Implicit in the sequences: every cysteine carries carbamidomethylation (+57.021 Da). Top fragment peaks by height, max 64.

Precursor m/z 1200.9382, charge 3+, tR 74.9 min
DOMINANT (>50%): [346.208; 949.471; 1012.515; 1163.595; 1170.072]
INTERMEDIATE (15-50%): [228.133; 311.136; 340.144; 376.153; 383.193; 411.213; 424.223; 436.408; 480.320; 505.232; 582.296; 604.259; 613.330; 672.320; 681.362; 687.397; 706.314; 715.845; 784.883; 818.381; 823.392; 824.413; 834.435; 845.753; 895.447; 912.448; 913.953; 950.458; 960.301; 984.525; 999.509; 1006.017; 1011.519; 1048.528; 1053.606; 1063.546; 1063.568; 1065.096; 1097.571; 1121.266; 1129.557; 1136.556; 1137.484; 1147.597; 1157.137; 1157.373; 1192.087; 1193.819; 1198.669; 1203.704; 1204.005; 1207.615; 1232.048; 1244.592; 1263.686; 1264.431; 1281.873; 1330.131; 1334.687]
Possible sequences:
1. YFVSSGSIAVNADSSVQLLAEEAVTLDM[Oxidation]LDLGAAK, 60%
Precursor neutral mass: 3599.793 Da
Peaks accounted for: 1163.60 is y11, 949.47 is y9, 346.21 is y4, 823.39 is b8-18, 687.40 is y7, 912.45 is b9, 582.30 is y11^2, 834.44 is y8, 1011.52 is b10, 311.14 is b2, 376.15 is internal-LDM[Oxidation], 1198.67 is y12-64

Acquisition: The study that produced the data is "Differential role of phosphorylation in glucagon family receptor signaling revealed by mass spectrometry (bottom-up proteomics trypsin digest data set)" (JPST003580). This sample is of Homo sapiens origin. Recorded for this sample: strain: FreeStyle 293-F; material: cells; treatment: glucagon (1-29); dose: 1 µM; time: 10 min. Proteins were digested with trypsin.